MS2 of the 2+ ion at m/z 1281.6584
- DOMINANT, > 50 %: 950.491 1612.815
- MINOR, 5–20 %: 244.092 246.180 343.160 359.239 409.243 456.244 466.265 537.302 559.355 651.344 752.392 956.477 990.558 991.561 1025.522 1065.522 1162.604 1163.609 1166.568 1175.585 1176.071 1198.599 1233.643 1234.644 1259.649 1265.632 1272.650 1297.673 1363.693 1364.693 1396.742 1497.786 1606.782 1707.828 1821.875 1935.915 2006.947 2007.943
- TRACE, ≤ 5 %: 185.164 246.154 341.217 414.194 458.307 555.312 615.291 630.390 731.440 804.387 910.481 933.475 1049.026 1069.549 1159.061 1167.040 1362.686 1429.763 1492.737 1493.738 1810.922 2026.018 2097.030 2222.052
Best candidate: IVQGDTEGRLEVVTDPTTNAGYVK [99%]
Modified residues: none | Chemical formula: C110H180N30O40 | Error: +1.9 ppm | Intensity explained: 69% | Species: Mus musculus | Precursor neutral mass: 2561.302 Da | Order not fixed by the main ion series: I1-V2, G4-D5, T6-E7, G8-R9, P16-T17, V23-K24
What each peak is:
m/z 185.164: a2
m/z 246.180: y2
m/z 341.217: b3
m/z 409.243: y3
m/z 414.194: int. PTTN
m/z 466.265: y4
m/z 537.302: y5
m/z 651.344: y6
m/z 752.392: y7
m/z 910.481: y17(2+)
m/z 933.475: y9-17
m/z 950.491: y9
m/z 956.477: b9
m/z 1025.522: y19(2+)
m/z 1049.026: b20(2+)
m/z 1065.522: y10
m/z 1069.549: b10
m/z 1159.061: b22(2+)
m/z 1166.568: y11
m/z 1175.585: y22(2+)
m/z 1198.599: b11
m/z 1265.632: y12
m/z 1272.650: p-18(2+)
m/z 1297.673: b12
m/z 1364.693: y13
m/z 1396.742: b13
m/z 1493.738: y14
m/z 1497.786: b14
m/z 1612.815: b15
m/z 1810.922: b17
m/z 2026.018: b19
m/z 2097.030: b20

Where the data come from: The sample material stems from Mus musculus. Experimental condition: strain: C57BL/6; material: jejunum enterocytes. Protein cleavage by trypsin. The fragments were produced by HCD.